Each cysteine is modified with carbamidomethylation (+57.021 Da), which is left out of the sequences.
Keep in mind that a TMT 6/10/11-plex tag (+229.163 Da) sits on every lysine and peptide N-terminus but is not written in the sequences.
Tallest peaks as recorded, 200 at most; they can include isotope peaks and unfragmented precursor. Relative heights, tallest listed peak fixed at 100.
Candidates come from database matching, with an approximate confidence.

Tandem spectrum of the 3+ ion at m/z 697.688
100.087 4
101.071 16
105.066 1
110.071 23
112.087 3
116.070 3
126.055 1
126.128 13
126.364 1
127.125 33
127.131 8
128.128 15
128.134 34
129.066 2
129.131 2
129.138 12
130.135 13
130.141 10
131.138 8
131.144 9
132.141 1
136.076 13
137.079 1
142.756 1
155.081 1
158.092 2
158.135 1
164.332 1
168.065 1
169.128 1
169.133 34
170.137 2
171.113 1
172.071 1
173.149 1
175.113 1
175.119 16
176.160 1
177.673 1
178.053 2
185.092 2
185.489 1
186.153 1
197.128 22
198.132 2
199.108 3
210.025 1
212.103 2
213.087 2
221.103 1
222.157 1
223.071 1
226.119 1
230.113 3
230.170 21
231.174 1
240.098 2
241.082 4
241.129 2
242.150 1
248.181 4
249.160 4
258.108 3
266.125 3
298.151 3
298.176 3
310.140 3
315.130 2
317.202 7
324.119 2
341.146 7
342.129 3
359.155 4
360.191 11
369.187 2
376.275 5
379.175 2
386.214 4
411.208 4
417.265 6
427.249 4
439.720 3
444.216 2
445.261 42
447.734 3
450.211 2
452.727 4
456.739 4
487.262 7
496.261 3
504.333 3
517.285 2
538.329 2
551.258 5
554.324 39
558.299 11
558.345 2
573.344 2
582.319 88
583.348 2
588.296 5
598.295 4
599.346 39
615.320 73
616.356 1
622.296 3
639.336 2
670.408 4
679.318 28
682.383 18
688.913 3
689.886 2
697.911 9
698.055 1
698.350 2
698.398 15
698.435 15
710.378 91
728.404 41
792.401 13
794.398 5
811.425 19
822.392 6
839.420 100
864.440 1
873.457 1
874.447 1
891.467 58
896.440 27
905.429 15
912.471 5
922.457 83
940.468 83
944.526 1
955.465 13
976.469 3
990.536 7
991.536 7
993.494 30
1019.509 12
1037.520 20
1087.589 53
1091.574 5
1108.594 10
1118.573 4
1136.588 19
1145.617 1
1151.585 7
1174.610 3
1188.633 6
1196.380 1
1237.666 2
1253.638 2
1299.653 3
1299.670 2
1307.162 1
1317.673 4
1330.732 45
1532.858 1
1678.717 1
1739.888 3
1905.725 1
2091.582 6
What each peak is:
175.12 → y1
379.18 → y3
450.21 → y4
551.26 → y5
622.30 → y6
679.32 → y7
792.40 → y8
955.47 → y9
1151.59 → y11
317.20 → b1
445.26 → b2
582.32 → b3
710.38 → b4
839.42 → b5
940.47 → b6
1037.52 → b7
1136.59 → b8
1299.65 → b9
158.09 → y1-NH3
386.21 → y4-CH4SO
487.26 → y5-CH4SO
558.30 → y6-CH4SO
615.32 → y7-CH4SO
728.40 → y8-CH4SO
891.47 → y9-CH4SO
990.54 → y10-CH4SO
1087.59 → y11-CH4SO
1188.63 → y12-CH4SO
1317.67 → y13-CH4SO
427.25 → b2-H2O
822.39 → b5-NH3
411.21 → b5-H2O²⁺
922.46 → b6-H2O
1019.51 → b7-H2O
1118.57 → b8-H2O
417.27 → a2
554.32 → a3
682.38 → a4
811.43 → a5
912.47 → a6
1108.59 → a8
129.07 → internal GA
169.13 → internal PV-CO
171.11 → internal LG
197.13 → internal PV
199.11 → internal TP
212.10 → internal GAT-H2O
230.11 → internal GAT
240.10 → internal QE-H2O
242.15 → internal LGA
258.11 → internal QE
266.13 → internal QH
298.18 → internal TPV
341.15 → internal QET-H2O
359.16 → internal QET
360.19 → internal PVY
101.07 → imm. Q
110.07 → imm. H
112.09 → imm. R-NH3
136.08 → imm. Y
230.17 → whole tag
126.13 → reporter ion
127.13 → reporter ion
127.13 → reporter ion
128.13 → reporter ion
128.13 → reporter ion
129.13 → reporter ion
129.14 → reporter ion
130.14 → reporter ion
130.14 → reporter ion
131.14 → reporter ion
131.14 → reporter ion
132.14 → reporter ion+i
137.08 → imm. Y+i
170.14 → internal PV-CO+i
198.13 → internal PV+i
231.17 → whole tag+i
991.54 → y10-CH4SO+i
Matches:
* SQHQETPVYLGATAGM(ox)R - confident
Modified residues: oxidation on M16 | Calculated mass: 2090.0418 Da | Cleavages seen: 15 of 16 | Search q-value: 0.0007 | Source protein: Ectonucleoside triphosphate diphosphohydrolase 1 (ENTPD1, P49961) | Location: 119-135 | Taxon: Homo sapiens | Observed mass: 2090.042 Da

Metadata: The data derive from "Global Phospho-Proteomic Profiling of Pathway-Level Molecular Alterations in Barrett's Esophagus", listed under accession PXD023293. The sample was obtained from Homo sapiens. Digestion protease: trypsin. Spectra were acquired on Q Exactive HF-X. Where isotope peaks gave a fragment's charge, it was converted to its singly charged m/z.